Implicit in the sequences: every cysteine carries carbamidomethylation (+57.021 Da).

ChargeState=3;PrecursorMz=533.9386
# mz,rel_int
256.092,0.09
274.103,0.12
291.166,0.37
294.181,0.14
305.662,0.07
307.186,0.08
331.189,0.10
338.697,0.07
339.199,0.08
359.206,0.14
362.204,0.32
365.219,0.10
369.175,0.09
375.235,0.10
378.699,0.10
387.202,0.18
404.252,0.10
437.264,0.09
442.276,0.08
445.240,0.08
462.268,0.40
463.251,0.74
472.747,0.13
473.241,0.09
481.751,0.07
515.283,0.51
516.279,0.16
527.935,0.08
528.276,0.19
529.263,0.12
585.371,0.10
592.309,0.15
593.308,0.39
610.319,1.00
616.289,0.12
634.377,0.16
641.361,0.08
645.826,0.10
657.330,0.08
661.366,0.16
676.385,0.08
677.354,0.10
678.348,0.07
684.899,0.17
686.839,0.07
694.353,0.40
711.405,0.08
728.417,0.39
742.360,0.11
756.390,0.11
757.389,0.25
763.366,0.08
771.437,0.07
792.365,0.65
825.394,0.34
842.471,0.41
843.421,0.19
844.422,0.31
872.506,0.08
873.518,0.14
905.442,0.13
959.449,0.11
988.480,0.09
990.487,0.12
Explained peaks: y6 = 610.319; y5 = 463.251; y3 = 291.166; y4 = 362.204; y8 = 844.422; y7 = 757.389; b5 = 528.276; b8 = 843.421; y6-H2O = 592.309; b9 = 990.487; y14-NH3²⁺ = 742.360; y9 = 959.449; b7 = 756.390; b7²⁺ = 378.699; prec-H2O³⁺ = 527.935; b3-NH3 = 339.199; b6 = 641.361; y5-H2O = 445.240; y6²⁺ = 305.662; y13²⁺ = 686.839
Proposed sequence: VQKGDIDSFFTASGK - 99%
Mods: none; Formula: C71H110N18O24; Calculated mass: 1598.7940 Da; Backbone bonds with an ion: 9 of 14; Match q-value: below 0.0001; Measured neutral mass: 1598.794 Da; Residues the ladder does not order: V1-Q2, K3-D5, S13-K15

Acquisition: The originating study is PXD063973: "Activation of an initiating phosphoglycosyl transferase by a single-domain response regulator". The sample was sourced from Myxococcus xanthus DK 1622. Conditions of this sample: strain: DK1622 background; material: cells. Protease: trypsin. Mass spectrometer: Orbitrap Exploris 480. Fragmentation method: HCD.